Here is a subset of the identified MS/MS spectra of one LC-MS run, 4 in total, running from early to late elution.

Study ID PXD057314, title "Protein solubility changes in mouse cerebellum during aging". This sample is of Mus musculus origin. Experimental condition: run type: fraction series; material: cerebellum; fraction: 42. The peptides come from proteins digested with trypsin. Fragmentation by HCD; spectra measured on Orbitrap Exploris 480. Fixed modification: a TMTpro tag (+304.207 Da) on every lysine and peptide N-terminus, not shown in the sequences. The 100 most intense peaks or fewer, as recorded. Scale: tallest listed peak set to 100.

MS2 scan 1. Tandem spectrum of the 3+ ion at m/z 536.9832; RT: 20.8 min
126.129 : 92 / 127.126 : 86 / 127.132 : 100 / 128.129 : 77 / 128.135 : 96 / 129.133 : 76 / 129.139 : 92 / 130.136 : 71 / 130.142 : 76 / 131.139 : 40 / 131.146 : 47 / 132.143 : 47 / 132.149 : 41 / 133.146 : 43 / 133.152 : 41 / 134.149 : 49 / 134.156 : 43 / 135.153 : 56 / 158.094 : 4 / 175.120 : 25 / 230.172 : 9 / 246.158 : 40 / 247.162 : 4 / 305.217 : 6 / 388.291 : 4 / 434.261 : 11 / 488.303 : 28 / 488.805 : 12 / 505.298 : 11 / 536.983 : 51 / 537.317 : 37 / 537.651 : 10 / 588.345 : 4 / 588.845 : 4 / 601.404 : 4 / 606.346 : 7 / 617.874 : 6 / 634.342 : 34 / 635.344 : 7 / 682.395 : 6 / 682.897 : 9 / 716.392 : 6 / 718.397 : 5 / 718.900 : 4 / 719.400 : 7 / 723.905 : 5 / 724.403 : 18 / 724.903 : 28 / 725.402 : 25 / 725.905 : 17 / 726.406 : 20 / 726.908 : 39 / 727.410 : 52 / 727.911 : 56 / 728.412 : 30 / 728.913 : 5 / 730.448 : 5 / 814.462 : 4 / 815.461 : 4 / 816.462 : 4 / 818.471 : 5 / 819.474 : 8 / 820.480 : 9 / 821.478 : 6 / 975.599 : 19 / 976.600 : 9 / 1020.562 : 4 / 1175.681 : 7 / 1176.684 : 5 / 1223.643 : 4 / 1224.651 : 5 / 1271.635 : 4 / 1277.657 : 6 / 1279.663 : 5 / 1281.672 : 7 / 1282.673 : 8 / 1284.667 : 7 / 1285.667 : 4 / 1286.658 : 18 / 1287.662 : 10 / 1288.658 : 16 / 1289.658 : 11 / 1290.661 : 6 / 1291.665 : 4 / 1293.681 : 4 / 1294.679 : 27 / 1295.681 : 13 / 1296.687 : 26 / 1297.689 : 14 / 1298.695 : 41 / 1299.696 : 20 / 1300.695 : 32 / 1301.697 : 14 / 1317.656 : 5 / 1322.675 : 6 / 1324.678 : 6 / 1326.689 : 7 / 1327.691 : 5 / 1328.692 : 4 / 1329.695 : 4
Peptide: EAEPAKEAR
Confidence in the match: 99%
Other possibilities: none
Interpreted peaks: 126.129 [reporter ion], 127.126 [reporter ion], 127.132 [reporter ion], 128.129 [reporter ion], 128.135 [reporter ion], 129.133 [reporter ion], 129.139 [reporter ion], 130.136 [reporter ion], 130.142 [reporter ion], 131.139 [reporter ion], 131.146 [reporter ion], 132.143 [reporter ion], 132.149 [reporter ion], 133.146 [reporter ion], 133.152 [reporter ion], 134.149 [reporter ion], 134.156 [reporter ion], 135.153 [reporter ion], 158.094 [y1-NH3], 175.120 [y1], 246.158 [y2], 247.162 [y2 13C], 305.217 [cleaved tag], 434.261 [b1], 488.303 [y6++], 488.805 [y6++ 13C], 505.298 [b2], 536.983 [precursor+++], 537.317 [precursor+++ 13C], 537.651 [precursor+++ 13C2], 588.345 [y8++], 588.845 [y8++ 13C], 601.404 [PAK internal], 606.346 [a3], 617.874 [b6++], 634.342 [b3], 635.344 [b3 13C], 682.395 [b7++], 682.897 [b7++ 13C], 730.448 [EPAK internal], 975.599 [y6], 976.600 [y6 13C], 1175.681 [y8], 1176.684 [y8 13C]

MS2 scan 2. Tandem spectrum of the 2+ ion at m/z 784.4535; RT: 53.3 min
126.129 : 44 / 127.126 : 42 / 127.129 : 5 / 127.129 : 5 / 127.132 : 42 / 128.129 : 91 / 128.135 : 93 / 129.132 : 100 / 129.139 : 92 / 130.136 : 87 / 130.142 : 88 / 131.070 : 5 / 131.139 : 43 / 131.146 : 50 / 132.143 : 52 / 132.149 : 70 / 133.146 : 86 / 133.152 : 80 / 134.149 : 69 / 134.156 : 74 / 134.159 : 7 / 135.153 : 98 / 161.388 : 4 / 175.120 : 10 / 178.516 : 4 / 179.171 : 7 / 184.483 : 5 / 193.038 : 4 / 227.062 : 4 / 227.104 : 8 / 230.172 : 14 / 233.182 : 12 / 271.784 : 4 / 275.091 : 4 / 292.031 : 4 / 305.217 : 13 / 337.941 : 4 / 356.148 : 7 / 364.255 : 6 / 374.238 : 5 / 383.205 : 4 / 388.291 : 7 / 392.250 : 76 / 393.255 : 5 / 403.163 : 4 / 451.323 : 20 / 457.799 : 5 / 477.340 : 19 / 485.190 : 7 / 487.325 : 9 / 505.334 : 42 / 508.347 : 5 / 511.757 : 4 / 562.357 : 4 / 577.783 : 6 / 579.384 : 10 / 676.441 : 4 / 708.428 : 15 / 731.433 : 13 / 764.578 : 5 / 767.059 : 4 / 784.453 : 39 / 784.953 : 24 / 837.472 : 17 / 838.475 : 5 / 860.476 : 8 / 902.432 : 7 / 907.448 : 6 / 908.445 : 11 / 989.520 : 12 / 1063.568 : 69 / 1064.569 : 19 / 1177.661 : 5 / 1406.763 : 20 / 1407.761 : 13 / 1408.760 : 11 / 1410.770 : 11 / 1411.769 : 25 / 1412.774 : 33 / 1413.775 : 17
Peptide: SIPEEEQK
Confidence in the match: 99%
Other possibilities: none
Interpreted peaks: 126.129 [reporter ion], 127.126 [reporter ion], 127.129 [reporter ion], 127.129 [reporter ion], 127.132 [reporter ion], 128.129 [reporter ion], 128.135 [reporter ion], 129.132 [reporter ion], 129.139 [reporter ion], 130.136 [reporter ion], 130.142 [reporter ion], 131.139 [reporter ion], 131.146 [reporter ion], 132.143 [reporter ion], 132.149 [reporter ion], 133.146 [reporter ion], 133.152 [reporter ion], 134.149 [reporter ion], 134.156 [reporter ion], 134.159 [reporter ion], 135.153 [reporter ion], 227.104 [PE internal], 305.217 [cleaved tag], 356.148 [PEE internal], 364.255 [a1], 392.250 [b1], 393.255 [b1 13C], 451.323 [y1], 477.340 [a2], 485.190 [PEEE internal], 487.325 [b2-H2O], 505.334 [b2], 562.357 [y2-NH3], 579.384 [y2], 708.428 [y3], 731.433 [b4], 784.453 [precursor++], 784.953 [precursor++ 13C], 837.472 [y4], 838.475 [y4 13C], 860.476 [b5], 989.520 [b6], 1063.568 [y6], 1064.569 [y6 13C]

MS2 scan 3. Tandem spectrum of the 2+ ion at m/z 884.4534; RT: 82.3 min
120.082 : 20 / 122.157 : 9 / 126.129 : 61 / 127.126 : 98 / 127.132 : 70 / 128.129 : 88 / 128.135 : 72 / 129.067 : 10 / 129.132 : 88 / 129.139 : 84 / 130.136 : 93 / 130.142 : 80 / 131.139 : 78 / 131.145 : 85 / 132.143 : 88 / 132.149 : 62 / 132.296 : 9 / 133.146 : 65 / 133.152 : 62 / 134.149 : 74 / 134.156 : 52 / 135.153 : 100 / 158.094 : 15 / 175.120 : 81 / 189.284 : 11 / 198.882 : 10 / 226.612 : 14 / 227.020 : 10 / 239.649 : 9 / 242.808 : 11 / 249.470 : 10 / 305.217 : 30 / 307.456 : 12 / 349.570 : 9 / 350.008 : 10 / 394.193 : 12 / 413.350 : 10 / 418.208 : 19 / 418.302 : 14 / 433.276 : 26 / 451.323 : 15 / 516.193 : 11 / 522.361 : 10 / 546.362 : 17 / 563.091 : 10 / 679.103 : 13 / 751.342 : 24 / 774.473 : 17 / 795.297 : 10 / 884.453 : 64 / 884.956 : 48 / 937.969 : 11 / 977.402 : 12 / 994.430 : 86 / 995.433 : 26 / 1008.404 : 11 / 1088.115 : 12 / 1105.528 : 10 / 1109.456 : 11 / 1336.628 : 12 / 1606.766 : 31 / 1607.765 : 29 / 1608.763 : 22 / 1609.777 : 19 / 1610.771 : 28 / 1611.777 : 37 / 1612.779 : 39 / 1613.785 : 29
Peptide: QLLDNEGFEQDR
Confidence in the match: 99%
Other possibilities: none
Interpreted peaks: 120.082 [imm(F)], 126.129 [reporter ion], 127.126 [reporter ion], 127.132 [reporter ion], 128.129 [reporter ion], 128.135 [reporter ion], 129.132 [reporter ion], 129.139 [reporter ion], 130.136 [reporter ion], 130.142 [reporter ion], 131.139 [reporter ion], 131.145 [reporter ion], 132.143 [reporter ion], 132.149 [reporter ion], 133.146 [reporter ion], 133.152 [reporter ion], 134.149 [reporter ion], 134.156 [reporter ion], 135.153 [reporter ion], 158.094 [y1-NH3], 175.120 [y1], 305.217 [cleaved tag], 418.208 [y3], 433.276 [b1], 546.362 [b2], 751.342 [y6], 774.473 [b4], 884.453 [precursor++], 884.956 [precursor++ 13C], 977.402 [y8-NH3], 994.430 [y8], 995.433 [y8 13C], 1109.456 [y9]

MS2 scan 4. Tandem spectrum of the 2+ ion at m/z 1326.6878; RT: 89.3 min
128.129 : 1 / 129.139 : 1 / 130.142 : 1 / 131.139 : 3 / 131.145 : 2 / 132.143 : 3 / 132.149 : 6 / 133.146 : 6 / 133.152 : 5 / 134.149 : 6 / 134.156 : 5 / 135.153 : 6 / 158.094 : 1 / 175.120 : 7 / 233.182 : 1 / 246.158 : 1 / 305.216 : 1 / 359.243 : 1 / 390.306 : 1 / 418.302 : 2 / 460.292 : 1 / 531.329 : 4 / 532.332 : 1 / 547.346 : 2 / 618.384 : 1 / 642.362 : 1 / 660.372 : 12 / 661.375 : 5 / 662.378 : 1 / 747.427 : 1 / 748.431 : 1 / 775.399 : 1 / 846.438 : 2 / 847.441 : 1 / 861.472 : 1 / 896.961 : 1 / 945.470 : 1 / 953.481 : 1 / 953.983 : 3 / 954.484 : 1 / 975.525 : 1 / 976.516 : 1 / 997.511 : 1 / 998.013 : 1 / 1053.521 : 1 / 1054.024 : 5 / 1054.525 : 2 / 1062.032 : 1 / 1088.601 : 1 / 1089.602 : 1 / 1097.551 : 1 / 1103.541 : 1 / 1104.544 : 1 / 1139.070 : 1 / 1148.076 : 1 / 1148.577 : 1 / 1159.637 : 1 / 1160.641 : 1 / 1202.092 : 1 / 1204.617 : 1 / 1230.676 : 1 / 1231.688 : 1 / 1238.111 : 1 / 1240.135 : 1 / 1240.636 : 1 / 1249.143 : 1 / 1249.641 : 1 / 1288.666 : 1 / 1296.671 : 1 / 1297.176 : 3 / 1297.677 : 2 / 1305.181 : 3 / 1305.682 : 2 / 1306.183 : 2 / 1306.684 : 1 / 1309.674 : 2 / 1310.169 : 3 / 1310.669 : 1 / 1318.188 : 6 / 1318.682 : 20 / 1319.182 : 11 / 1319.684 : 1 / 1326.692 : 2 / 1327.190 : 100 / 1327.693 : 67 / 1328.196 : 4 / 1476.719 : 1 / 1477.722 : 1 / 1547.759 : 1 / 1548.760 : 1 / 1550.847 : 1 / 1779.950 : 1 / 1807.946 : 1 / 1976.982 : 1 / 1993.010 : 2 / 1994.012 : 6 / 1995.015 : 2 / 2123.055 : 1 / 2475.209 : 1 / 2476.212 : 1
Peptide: LEAENNLAAYRQEADEATLAR
Confidence in the match: 99%
Other possibilities: none
Interpreted peaks: 128.129 [reporter ion], 129.139 [reporter ion], 130.142 [reporter ion], 131.139 [reporter ion], 131.145 [reporter ion], 132.143 [reporter ion], 132.149 [reporter ion], 133.146 [reporter ion], 133.152 [reporter ion], 134.149 [reporter ion], 134.156 [reporter ion], 135.153 [reporter ion], 158.094 [y1-NH3], 175.120 [y1], 246.158 [y2], 305.216 [cleaved tag], 359.243 [y3], 390.306 [a1], 418.302 [b1], 460.292 [y4], 531.329 [y5], 532.332 [y5 13C], 547.346 [b2], 618.384 [b3], 642.362 [y6-H2O], 660.372 [y6], 661.375 [y6 13C], 662.378 [y6 13C2], 747.427 [b4], 748.431 [b4 13C], 775.399 [y7], 846.438 [y8], 847.441 [y8 13C], 861.472 [b5], 953.481 [y17++], 1053.521 [y19++], 1088.601 [b7], 1089.602 [b7 13C], 1103.541 [y10], 1104.544 [y10 13C], 1139.070 [b18-NH3++], 1159.637 [b8], 1160.641 [b8 13C], 1230.676 [b9], 1231.688 [b9 13C], 1318.188 [precursor-NH3++], 1326.692 [precursor++], 1476.719 [y13-NH3], 1477.722 [y13-NH3 13C], 1547.759 [y14-NH3], 1548.760 [y14-NH3 13C], 1993.010 [b15]